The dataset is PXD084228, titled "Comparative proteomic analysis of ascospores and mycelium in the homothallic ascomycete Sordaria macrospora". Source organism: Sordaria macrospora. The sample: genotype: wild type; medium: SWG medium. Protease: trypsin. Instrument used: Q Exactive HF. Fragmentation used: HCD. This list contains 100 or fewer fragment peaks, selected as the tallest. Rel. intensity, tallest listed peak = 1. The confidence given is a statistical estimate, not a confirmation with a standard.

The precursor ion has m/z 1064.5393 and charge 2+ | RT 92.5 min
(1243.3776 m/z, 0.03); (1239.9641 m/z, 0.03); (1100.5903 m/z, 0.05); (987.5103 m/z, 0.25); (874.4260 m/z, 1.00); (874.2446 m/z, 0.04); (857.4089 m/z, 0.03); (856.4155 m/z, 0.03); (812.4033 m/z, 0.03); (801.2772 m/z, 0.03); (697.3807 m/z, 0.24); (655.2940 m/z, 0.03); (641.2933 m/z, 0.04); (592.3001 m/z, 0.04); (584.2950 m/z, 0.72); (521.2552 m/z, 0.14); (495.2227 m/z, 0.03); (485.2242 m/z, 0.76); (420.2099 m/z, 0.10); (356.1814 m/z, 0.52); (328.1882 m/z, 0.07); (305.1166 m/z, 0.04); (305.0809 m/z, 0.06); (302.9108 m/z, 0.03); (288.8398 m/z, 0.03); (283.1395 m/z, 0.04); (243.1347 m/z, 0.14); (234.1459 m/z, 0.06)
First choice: (fo)-DVLEVLDESLIPNAATGESK (0.90)
Mods: formylation on the N-terminus
Molecular formula: C91H150N22O36
Calculated mass: 2127.0583 Da
Precursor error: +2.7 ppm
Share of listed intensity explained: 92%
Bond coverage: 12 of 19
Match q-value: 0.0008
Source protein: 14-3-3 domain-containing protein (SMACR_04577, A0A8S9A2I6)
Position in protein: 79-98
Species: Sordaria macrospora
Order taken from the database: D1-L3, E8-S9, P12-A14, G17-E18, S19-K20
What each peak is: 234.1459 y2; 243.1347 internal LE; 283.1395 internal PNA; 328.1882 a3; 356.1814 b3; 420.2099 y4; 485.2242 b4; 521.2552 y5; 584.2950 b5; 592.3001 y6; 697.3807 b6; 812.4033 b7; 856.4155 y9-H2O; 857.4089 y9-NH3; 874.4260 y9; 987.5103 y10; 1100.5903 y11